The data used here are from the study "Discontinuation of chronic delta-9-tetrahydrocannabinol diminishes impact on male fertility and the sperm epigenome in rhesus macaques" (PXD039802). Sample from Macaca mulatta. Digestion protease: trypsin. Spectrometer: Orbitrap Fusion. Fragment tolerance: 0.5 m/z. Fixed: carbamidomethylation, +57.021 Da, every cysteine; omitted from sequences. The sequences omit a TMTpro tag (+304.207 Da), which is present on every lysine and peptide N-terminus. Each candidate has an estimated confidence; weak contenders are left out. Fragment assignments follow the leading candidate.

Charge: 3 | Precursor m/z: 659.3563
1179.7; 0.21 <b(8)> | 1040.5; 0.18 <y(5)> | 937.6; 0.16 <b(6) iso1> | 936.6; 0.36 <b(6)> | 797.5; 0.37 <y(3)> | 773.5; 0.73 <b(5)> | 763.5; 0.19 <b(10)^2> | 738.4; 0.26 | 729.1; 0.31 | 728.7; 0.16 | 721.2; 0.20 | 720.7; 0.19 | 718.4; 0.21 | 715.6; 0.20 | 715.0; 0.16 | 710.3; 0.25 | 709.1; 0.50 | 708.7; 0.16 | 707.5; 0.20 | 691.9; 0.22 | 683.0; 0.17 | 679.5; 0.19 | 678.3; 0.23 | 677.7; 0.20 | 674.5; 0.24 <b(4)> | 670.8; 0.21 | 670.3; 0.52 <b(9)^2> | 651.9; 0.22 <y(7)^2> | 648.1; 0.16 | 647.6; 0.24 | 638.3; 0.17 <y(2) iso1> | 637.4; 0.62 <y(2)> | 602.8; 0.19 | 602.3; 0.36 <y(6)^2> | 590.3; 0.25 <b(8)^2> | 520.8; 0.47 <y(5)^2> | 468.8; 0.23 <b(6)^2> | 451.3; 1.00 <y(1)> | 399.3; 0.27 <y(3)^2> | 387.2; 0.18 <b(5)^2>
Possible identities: {"AGLQVYN[Deamidated]QCWK": "60%", "AGLQVYNQ[Deamidated]CWK": "35%"}
The doubt is over which residue is modified.
Precursor neutral mass: 1975.047 Da